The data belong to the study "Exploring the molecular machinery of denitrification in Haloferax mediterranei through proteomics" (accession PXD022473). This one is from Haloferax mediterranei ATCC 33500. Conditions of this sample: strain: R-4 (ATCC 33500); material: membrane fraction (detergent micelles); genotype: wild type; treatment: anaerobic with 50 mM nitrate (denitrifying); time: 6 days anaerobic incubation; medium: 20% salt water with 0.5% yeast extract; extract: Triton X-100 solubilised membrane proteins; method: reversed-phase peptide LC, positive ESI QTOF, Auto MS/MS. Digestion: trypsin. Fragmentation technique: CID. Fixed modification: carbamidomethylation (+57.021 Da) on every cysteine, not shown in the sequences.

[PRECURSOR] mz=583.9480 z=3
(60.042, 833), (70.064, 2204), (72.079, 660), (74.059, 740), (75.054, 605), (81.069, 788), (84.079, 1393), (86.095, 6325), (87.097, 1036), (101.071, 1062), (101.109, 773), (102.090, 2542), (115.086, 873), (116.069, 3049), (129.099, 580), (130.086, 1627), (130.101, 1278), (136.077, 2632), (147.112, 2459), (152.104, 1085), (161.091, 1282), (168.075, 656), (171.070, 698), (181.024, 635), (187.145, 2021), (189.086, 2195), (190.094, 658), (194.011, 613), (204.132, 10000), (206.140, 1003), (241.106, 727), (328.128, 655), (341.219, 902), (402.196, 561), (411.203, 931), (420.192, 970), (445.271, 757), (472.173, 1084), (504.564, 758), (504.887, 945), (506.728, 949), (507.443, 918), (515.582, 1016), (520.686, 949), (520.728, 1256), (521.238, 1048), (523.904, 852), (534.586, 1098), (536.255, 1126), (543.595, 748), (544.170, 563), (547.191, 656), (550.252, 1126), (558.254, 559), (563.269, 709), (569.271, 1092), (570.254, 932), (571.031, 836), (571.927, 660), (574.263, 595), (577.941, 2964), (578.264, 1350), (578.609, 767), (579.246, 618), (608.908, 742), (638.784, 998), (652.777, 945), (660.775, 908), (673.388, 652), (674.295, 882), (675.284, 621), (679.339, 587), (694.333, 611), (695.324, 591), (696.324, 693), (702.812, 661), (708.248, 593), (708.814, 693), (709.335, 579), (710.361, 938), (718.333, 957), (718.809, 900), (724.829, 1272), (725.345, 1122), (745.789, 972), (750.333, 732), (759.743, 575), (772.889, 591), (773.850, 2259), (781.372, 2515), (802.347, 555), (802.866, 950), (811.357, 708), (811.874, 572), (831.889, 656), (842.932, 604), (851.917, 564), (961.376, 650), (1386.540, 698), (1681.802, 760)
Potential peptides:
1. STLTQGLATEYTLEGK plus a calcium ion in place of two protons (+37.947 Da), site not determined (40%)
Fragment assignments: 204.132 (y2), 86.095 (L/I immonium), 577.941 (precursor-18^3+), 136.077 (Y immonium), 781.372 (y14^2+), 147.112 (y1), 189.086 (b2), 130.086 (y1-17), 84.079 (K-17 immonium), 578.264 (precursor-17^3+), 161.091 (a2), 724.829 (y13^2+), 101.071 (Q immonium), 87.097 (L/I immonium isotope), 710.361 (y6), 674.295 (y12^2+), 74.059 (y1^2+), 831.889 (y15^2+), 961.376 (y8-17)